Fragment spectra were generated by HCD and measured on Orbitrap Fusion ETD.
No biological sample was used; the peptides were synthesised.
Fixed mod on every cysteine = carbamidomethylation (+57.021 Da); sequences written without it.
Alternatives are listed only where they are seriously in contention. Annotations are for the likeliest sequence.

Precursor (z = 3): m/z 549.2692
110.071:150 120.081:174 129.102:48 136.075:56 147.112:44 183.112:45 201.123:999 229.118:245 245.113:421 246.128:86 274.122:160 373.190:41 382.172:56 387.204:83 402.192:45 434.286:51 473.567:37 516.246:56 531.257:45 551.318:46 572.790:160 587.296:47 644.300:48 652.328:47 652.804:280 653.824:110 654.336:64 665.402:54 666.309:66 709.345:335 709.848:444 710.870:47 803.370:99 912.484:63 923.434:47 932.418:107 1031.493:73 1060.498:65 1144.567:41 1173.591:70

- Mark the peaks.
  m/z 110.071: Imm-H
m/z 201.123: a(2)
m/z 229.118: b(2)
m/z 245.113: y(2)
m/z 246.128: int. LC-CO
m/z 274.122: int. LC
m/z 373.190: int. CLV
m/z 382.172: y(3)
m/z 387.204: int. ILC
m/z 402.192: y(7)^2
m/z 516.246: y(9)^2
m/z 572.790: y(10)^2
m/z 644.300: y(11)-NH3^2
m/z 652.804: y(11)^2
m/z 666.309: y(6)
m/z 709.345: y(12)^2
m/z 709.848: y(12)^2 isotope
m/z 803.370: y(7)
m/z 932.418: y(8)
m/z 1031.493: y(9)
m/z 1144.567: y(10)

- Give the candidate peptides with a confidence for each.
    DILCLVEHNGIHPE - confident, 99%

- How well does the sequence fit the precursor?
  Compared with the calculated m/z (549.2716), the error amounts to -4.4 ppm.

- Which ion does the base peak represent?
  The ion a(2) accounts for m/z 201.123: the first 2 residues (DI), charge 1+, minus CO.

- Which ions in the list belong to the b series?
  b2.

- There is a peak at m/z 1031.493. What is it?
  m/z 1031.493 is y(9): the last 9 residues (VEHNGIHPE), charge 1+.